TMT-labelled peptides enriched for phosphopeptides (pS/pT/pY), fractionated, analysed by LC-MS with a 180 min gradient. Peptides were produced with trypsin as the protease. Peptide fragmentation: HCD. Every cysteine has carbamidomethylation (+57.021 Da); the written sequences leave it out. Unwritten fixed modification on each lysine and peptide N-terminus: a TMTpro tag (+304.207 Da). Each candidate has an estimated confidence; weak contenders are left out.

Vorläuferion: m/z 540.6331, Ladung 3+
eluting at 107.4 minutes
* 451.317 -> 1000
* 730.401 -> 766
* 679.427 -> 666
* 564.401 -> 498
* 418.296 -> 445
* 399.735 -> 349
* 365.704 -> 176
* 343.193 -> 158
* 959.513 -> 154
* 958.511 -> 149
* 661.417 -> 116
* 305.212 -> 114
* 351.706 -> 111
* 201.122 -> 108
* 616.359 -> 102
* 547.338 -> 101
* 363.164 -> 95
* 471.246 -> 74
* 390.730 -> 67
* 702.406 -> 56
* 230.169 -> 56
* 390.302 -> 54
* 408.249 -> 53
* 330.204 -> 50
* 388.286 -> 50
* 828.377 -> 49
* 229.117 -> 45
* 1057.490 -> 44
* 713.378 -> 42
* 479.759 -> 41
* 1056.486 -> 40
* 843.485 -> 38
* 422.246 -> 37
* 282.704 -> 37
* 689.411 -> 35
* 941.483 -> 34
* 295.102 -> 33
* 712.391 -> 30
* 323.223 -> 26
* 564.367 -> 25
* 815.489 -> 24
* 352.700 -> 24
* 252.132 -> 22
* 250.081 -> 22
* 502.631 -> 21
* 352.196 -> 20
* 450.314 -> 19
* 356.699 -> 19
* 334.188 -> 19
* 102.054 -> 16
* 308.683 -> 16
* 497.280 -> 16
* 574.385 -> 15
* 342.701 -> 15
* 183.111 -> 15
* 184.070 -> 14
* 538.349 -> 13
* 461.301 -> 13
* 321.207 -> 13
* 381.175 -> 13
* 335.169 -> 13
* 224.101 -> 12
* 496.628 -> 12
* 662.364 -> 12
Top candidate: LES[+79.9663]NIDLK - confident
Mods: phosphorylation on S3 | Molecular formula: C56[13C]14H121N12[15N]4O24P | Mass error: -3.3 ppm | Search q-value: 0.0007 | Measured neutral mass: 1618.877 Da
Fragment ions: y1+ = 451.32, y2+ = 564.40, y2++ = 282.70, y3+ = 679.43, b1+ = 418.30, b2+ = 547.34, b4+ = 828.38, b6+ = 1056.49, y3-H2O+ = 661.42, b3-H3PO4+ = 616.36, b4-H3PO4+ = 730.40, b5-H3PO4+ = 843.49, b6-H3PO4+ = 958.51, a1+ = 390.30, int. ID-CO = 201.12, int. ID = 229.12, imm E = 102.05, intact tag = 305.21, b6-H3PO4+ iso1 = 959.51, b6+ iso1 = 1057.49